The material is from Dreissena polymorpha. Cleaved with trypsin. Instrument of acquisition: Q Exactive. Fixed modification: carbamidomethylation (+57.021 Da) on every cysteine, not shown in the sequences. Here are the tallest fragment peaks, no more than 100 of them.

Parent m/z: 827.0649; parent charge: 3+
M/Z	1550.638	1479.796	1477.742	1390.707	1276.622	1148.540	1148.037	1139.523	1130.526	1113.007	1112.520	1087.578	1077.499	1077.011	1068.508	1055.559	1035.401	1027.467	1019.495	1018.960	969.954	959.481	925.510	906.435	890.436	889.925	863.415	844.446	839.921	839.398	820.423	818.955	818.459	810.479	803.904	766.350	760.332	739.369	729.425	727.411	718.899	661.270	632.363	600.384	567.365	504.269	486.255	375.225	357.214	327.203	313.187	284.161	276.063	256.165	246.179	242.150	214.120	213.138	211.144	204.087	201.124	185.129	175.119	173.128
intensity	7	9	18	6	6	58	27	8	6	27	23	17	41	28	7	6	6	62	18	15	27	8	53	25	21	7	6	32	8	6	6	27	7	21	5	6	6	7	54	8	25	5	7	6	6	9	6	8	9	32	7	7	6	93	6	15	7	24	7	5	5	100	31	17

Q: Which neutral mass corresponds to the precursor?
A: From (m/z − 1.00728) × 3 we get 2478.173 Da.

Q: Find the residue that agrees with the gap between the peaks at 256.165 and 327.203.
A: Taking the difference yields 71.038, in agreement with alanine (A), residue mass 71.037.

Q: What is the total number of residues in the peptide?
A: 22 residues in total.

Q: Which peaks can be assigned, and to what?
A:
m/z 185.129: b2
m/z 242.150: internal AAV
m/z 246.179: y2
m/z 256.165: b3
m/z 327.203: b4
m/z 357.214: y3-H2O
m/z 375.225: y3
m/z 486.255: y4-H2O
m/z 504.269: y4
m/z 632.363: y5
m/z 739.369: y12^2+
m/z 803.904: y13^2+
m/z 839.398: y14^2+
m/z 889.925: y15^2+
m/z 906.435: y7
m/z 969.954: y16^2+
m/z 1018.960: y17-NH3^2+
m/z 1027.467: y17^2+
m/z 1077.011: y18^2+
m/z 1112.520: y19^2+
m/z 1139.523: y20-NH3^2+
m/z 1148.037: y20^2+
m/z 1148.540: y20^2+ isotope
m/z 1390.707: y11
m/z 1477.742: y12

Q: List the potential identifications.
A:
1. ALAAVDCTAESNKEICNKEEVK - confident, 99%
Probably co-isolated: SIPIRKDDEVQVVR, charge 2, m/z 827.47; its peaks: y1 175.119, b2 201.124, b5 567.365, y5 600.384, y6 729.425, b8 925.510, y8 959.481, y9 1087.578